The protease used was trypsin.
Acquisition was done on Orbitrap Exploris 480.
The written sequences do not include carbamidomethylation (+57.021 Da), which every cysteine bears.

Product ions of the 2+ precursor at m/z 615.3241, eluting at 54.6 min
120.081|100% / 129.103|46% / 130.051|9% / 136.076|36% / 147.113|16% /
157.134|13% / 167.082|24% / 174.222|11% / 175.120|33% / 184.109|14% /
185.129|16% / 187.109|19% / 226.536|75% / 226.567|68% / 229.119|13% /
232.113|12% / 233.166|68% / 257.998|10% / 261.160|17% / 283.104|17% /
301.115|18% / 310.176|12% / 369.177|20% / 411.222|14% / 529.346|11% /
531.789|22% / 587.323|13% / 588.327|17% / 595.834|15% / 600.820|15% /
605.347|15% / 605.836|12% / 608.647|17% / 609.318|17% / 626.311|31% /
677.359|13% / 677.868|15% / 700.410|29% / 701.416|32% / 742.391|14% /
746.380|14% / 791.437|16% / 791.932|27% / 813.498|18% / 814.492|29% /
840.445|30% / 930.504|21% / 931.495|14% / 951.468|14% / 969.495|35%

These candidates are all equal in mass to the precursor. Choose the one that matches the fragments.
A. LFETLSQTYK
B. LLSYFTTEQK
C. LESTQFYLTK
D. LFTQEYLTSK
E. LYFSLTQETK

LFETLSQTYK (A). b and y ions that find a matching peak: 7 for A, 1 for B, 1 for C, 3 for D and 1 for E.

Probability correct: 99%
What each peak is: 120.081 F immonium | 129.103 y1-H2O | 136.076 Y immonium | 147.113 y1 | 233.166 a2 | 261.160 b2 | 310.176 y2 | 411.222 y3 | 626.311 y5 | 840.445 y7 | 951.468 y8-H2O | 969.495 y8
Likely interfering peptide: QGDILLNAVQR, charge 2, m/z 613.85; its peaks: 175.120 y1 | 301.115 b3 | 587.323 y5 | 700.410 y6 | 813.498 y7